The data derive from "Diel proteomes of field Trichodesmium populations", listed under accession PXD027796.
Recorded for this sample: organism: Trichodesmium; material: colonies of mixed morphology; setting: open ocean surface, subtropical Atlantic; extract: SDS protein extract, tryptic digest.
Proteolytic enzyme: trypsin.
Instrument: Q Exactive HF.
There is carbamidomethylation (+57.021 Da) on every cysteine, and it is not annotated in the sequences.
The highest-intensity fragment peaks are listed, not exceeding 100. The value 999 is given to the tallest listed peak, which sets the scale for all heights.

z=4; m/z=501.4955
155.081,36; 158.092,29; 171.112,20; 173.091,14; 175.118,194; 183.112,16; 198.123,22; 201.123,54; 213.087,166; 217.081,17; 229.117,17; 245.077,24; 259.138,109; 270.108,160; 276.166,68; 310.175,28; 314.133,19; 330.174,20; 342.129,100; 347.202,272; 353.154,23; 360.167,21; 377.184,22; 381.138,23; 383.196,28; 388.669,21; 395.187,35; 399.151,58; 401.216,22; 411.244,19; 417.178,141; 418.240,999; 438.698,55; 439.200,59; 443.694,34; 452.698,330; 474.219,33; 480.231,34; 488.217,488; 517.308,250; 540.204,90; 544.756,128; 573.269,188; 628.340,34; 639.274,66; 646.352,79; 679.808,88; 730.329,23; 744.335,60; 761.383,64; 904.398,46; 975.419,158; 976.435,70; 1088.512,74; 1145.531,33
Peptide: ADTHDVHGAALGPDEVAATR
Match probability: 0.99
Theoretical neutral mass: 2001.9504 Da
Precursor error: +1.2 ppm
Share of listed intensity explained: 86%
Cleavages seen: 15 of 19
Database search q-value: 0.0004
Observed mass: 2001.953 Da
Order not shown by the fragments: A1-D5
Peak assignments: {"internal-GP": 155.081, "y_1-NH3": 158.092, "internal-LG": 171.112, "internal-AT": 173.091, "y_1": 175.118, "internal-EV-CO": 201.123, "internal-PD": 213.087, "internal-DT": 217.081, "internal-EV": 229.117, "internal-DE": 245.077, "y_2-NH3": 259.138, "b_3-H2O": 270.108, "y_2": 276.166, "y_3-NH3": 330.174, "internal-PDE": 342.129, "y_3": 347.202, "b_7^2": 388.669, "internal-GPDE": 399.151, "y_4-NH3": 401.216, "b_8^2": 417.178, "y_4": 418.240, "b_9-H2O^2": 443.694, "b_9^2": 452.698, "b_10^2": 488.217, "y_5": 517.308, "b_5": 540.204, "b_11^2": 544.756, "b_12^2": 573.269, "y_6-H2O": 628.340, "b_6": 639.274, "y_6": 646.352, "y_7": 761.383, "b_10": 975.419, "b_11": 1088.512, "b_12": 1145.531}